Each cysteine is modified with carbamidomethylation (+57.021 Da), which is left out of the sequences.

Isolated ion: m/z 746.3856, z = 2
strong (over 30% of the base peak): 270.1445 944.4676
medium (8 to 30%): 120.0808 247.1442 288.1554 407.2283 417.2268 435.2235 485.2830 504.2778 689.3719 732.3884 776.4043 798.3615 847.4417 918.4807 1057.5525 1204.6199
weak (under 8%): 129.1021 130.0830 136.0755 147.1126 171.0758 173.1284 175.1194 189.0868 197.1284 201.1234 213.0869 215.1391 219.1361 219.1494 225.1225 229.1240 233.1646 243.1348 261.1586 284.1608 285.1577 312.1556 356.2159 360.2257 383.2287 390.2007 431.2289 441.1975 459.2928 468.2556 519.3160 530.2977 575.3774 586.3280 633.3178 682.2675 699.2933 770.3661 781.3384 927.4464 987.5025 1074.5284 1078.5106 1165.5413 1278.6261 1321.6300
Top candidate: STVFIPDVESGNVK (prob. 99%)
Precursor error: -3.4 ppm
Bond coverage: 9 of 13
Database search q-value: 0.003
Stretches of unproven order: S1-T2, P6-D7, S10-G11, N12-V13
Peak identities:
147.11 → y1+
360.23 → y3+
504.28 → y5+
633.32 → y6+
732.39 → y7+
944.47 → y9+
1057.55 → y10+
1204.62 → y11+
189.09 → b2+
288.16 → b3+
435.22 → b4+
129.10 → y1-H2O+
927.45 → y9-NH3+
171.08 → b2-H2O+
270.14 → b3-H2O+
530.30 → b5-H2O+
407.23 → a4+
173.13 → int. TV-CO
201.12 → int. TV
213.09 → int. PD
219.15 → int. VF-CO
233.16 → int. FI-CO
247.14 → int. VF
261.16 → int. FI
312.16 → int. PDV
441.20 → int. PDVE
120.08 → F immonium

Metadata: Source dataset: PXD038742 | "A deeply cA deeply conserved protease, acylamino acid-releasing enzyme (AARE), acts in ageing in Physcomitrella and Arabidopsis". Sample conditions: organism: Physcomitrella patens. The proteins had been digested by trypsin. Note that the instrument was Q Exactive.